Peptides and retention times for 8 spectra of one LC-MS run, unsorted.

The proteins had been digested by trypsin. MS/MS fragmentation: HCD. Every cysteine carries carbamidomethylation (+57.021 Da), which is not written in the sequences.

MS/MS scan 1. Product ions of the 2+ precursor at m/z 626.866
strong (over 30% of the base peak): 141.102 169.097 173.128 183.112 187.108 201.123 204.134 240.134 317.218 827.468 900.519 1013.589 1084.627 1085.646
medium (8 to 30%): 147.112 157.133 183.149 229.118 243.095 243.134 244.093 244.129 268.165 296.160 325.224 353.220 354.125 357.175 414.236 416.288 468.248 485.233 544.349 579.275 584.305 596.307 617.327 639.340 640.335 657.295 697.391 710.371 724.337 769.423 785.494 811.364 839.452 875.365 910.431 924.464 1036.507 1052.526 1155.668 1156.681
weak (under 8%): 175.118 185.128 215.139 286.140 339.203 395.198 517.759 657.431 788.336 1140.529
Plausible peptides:
- PAAIDQLQVLGK [99%]
Assignments: b3 (240.134), int ID-CO (201.123), b2 (169.097), a2 (141.102), y2-NH3 (187.108), y8 (900.519), y3 (317.218), y10 (1084.627), y2 (204.134), y9 (1013.589), y1 (147.112), a4 (325.224), int DQ (244.093), b6 (596.307), y11 (1155.668), b5 (468.248), y5 (544.349), y4 (416.288), int ID (229.118), y7 (785.494), b4 (353.220), int AI-CO (157.133), b6-NH3 (579.275), int DQLQ (485.233), int IDQ (357.175), y6 (657.431), int AI (185.128)
tR = 101.6 min

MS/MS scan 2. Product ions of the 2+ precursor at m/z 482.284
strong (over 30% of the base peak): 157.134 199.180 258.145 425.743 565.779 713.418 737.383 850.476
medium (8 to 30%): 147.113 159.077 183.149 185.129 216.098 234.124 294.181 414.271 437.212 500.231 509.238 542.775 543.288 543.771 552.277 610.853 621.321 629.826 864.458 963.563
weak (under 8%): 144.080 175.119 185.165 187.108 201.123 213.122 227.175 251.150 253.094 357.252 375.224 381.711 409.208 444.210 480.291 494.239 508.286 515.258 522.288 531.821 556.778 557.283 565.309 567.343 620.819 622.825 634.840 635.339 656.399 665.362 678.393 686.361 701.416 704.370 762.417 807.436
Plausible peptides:
- IHGLEGPIK [99%]
Assignments: y8 (850.476), y7 (713.418), y8 2+ (425.743), y1 (147.113), y4 (414.271), prec (963.563), int HGLE (437.212), y6 (656.399), b2 (251.150), b7-H2O (686.361), b7 (704.370), y3 (357.252)
tR = 91.4 min

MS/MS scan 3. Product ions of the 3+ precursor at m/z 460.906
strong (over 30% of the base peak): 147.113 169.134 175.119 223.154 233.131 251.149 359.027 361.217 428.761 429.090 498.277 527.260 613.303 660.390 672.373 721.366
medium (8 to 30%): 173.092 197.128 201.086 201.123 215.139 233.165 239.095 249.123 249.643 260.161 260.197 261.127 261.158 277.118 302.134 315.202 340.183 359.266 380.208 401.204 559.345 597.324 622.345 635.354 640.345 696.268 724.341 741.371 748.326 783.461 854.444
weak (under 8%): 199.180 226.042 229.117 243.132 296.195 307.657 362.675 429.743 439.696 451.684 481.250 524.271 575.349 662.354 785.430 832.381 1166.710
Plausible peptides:
- HLFEIQN[Deamidated]HSVR [99%]
Assignments: y4 (498.277), b2 (251.149), y5 (613.303), a2 (223.154), b4 (527.260), y3 (361.217), y1 (175.119), b5 (640.345), y6-NH3 (724.341), y4 2+ (249.643), b3-H2O (380.208), y7 (854.444), y6-NH3 2+ (362.675), y4-NH3 (481.250)
tR = 63.1 min

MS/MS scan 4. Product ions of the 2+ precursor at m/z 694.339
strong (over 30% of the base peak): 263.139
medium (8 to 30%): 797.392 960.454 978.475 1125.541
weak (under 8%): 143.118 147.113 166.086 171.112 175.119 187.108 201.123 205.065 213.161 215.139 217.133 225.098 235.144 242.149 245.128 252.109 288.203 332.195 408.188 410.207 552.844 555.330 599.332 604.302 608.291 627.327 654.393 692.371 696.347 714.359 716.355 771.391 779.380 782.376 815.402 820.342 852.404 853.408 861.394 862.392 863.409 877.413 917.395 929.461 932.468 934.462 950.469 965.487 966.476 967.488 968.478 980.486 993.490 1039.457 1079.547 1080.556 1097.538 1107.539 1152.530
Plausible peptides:
- VYLNHSTYFPF [99%]
Assignments: b2 (263.139), b8-H2O (960.454), b7-H2O (797.392), b8 (978.475), b9 (1125.541), b7 (815.402), b5 (627.327), a5 (599.332), a2 (235.144), a9 (1097.538), y1 (166.086), b6 (714.359), a8 (950.469), y3 (410.207), b9-H2O (1107.539), int NH (252.109), b6-H2O (696.347), b2-H2O (245.128), int HS (225.098)
tR = 123.7 min

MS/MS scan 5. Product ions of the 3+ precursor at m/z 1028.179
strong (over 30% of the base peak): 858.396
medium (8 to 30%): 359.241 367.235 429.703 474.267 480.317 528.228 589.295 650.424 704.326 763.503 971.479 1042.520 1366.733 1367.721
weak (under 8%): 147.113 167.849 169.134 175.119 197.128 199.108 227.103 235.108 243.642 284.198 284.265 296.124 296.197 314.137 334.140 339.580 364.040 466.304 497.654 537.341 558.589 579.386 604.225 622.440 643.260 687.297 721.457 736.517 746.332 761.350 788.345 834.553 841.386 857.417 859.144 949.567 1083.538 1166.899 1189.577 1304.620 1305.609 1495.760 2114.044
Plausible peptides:
- LGIPVVAIADTNSDPESVDFAIPGN[Deamidated]DDAIR [99%]
Assignments: y8 (858.396), y5 (589.295), y6 (704.326), b7 (650.424), y9 (971.479), y10 (1042.520), y4 (474.267), b14 (1366.733), int PESVD (528.228), y3 (359.241), b5 (480.317), int GIPV (367.235), b8 (763.503), y8 2+ (429.703), y7 (761.350), int PV (197.128), y12 (1304.620), int PVV (296.197), int PES-H2O (296.124), y1 (175.119), int PE (227.103), b9 (834.553), b6 (579.386), b10 (949.567), int PES (314.137), int PV-CO (169.134), b3 (284.198), y11 (1189.577), y6-NH3 (687.297), int DFA (334.140), int PE-CO (199.108)
tR = 138.6 min

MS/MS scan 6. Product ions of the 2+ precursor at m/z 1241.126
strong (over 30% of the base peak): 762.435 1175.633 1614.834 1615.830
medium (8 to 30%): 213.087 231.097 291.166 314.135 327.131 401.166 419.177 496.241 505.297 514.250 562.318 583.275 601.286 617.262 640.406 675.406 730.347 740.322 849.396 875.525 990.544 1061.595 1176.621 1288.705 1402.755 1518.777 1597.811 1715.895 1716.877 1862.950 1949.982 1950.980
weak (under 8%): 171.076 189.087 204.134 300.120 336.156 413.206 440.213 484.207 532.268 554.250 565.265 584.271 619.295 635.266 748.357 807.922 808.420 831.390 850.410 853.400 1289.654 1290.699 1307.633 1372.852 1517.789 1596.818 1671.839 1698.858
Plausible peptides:
- STETLSFTPDNINADISLGTLSGK [99%]
Assignments: y16 M+1 (1615.830), y16 (1614.834), y8 (762.435), y12 (1175.633), y17 (1715.895), y6 (562.318), b4-H2O (401.166), y9 (875.525), b4 (419.177), y19 M+1 (1950.980), y7 (675.406), b5-H2O (514.250), y3 (291.166), y10 (990.544), y19 (1949.982), y14 (1402.755), y18 (1862.950), b8-H2O (849.396), y5 (505.297), int PD (213.087), b6-H2O (601.286), int TPD (314.135), y11 (1061.595), int PDN (327.131), y16-NH3 (1597.811), int TE (231.097), y13 (1288.705), y16 2+ M+1 (808.420), b5 (532.268), b2 (189.087), b3-H2O (300.120), y15 (1517.789), int SFT (336.156), y16 2+ (807.922), y2 (204.134), b7-H2O (748.357), b2-H2O (171.076), int PDNI (440.213), y17-NH3 (1698.858), y16-H2O (1596.818), b6 (619.295)
tR = 129.7 min

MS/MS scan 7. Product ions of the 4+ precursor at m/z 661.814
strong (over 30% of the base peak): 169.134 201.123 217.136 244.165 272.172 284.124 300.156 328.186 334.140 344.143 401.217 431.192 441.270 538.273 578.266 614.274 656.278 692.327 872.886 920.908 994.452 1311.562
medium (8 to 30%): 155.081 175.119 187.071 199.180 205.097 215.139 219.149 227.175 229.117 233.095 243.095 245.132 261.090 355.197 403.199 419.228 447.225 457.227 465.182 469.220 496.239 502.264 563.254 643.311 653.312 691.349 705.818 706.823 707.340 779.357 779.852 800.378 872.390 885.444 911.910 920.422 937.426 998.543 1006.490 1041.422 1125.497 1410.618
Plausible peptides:
- IMFGEILPGEFVGEMGHFN[Deamidated]HEPR [98%]
Assignments: y2 (272.172), y16 2+ (920.908), y11 2+ (656.278), y4 (538.273), a2 (217.136), int FGE (334.140), y16 3+ (614.274), int PGE (284.124), int PGEF (431.192), y11 (1311.562), int GEI (300.156), y8 (994.452), b5 (578.266), y15 2+ M+1 (872.886), y3 (401.217), int FGEI (447.225), int EM-CO (233.095), int GE (187.071), int PG (155.081), int FG (205.097), y9 (1125.497), y12 2+ (705.818), y6 (800.378), y15 2+ (872.390), b2 (245.132), y13 2+ (779.357), y1 (175.119), b6 (691.349), int MFGE (465.182), int EM (261.090), y12 (1410.618), y7 2+ (469.220), int IL (227.175), y5 (653.312), int IL-CO (199.180), y16-H2O 2+ (911.910), y7 (937.426), y9 2+ (563.254)
tR = 127.1 min

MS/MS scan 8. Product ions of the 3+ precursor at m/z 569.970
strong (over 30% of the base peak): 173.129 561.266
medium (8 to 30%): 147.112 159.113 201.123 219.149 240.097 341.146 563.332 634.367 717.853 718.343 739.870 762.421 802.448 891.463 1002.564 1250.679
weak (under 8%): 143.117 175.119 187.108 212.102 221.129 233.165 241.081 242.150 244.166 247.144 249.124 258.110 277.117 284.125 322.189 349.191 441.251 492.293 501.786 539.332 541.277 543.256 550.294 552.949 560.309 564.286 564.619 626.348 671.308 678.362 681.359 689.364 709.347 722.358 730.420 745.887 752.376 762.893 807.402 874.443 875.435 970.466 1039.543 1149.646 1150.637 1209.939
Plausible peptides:
- SIEQTFSIIKPN[Deamidated]AMK [98%]
Assignments: a2 (173.129), y5 (561.266), b2 (201.123), y7 (802.448), y1 (147.112), y9 (1002.564), y11 (1250.679), int EQ-H2O (240.097), y3 (349.191), y6 (689.364), y12-NH3 2+ (681.359), y9 2+ (501.786), int EQ (258.110), int PN[Deamidated]A (284.125), y13-NH3 2+ (745.887), int TF (249.124), int TF-CO (221.129)
tR = 104.2 min